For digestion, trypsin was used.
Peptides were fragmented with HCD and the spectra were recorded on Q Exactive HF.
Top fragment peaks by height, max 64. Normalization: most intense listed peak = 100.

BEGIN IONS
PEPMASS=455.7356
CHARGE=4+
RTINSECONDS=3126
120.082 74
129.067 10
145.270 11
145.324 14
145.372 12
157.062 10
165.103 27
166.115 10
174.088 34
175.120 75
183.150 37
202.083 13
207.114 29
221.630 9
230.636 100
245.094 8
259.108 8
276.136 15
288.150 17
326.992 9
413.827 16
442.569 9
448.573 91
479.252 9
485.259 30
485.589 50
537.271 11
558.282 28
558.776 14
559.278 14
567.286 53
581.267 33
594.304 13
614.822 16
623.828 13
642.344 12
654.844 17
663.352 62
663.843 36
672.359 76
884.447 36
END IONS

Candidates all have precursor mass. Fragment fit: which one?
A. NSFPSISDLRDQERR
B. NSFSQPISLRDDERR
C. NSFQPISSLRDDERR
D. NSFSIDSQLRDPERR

NSFQPISSLRDDERR (C). For the b and y ions, the match counts are 5 for A, 5 for B, 9 for C and 4 for D.

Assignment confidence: confident
Fragment annotation: 230.636 [y3 2+] | 448.573 [y11 3+] | 672.359 [y11 2+] | 175.120 [y1] | 120.082 [immonium F] | 663.352 [y11-H2O 2+] | 567.286 [y9 2+] | 663.843 [y11-NH3 2+] | 174.088 [a2] | 558.282 [y9-H2O 2+] | 288.150 [y4 2+] | 614.822 [y10-H2O 2+] | 276.136 [internal FQ] | 559.278 [y9-NH3 2+ isotope] | 558.776 [y9-NH3 2+] | 202.083 [b2] | 623.828 [y10 2+] | 166.115 [y2 2+] | 221.630 [y3-H2O 2+]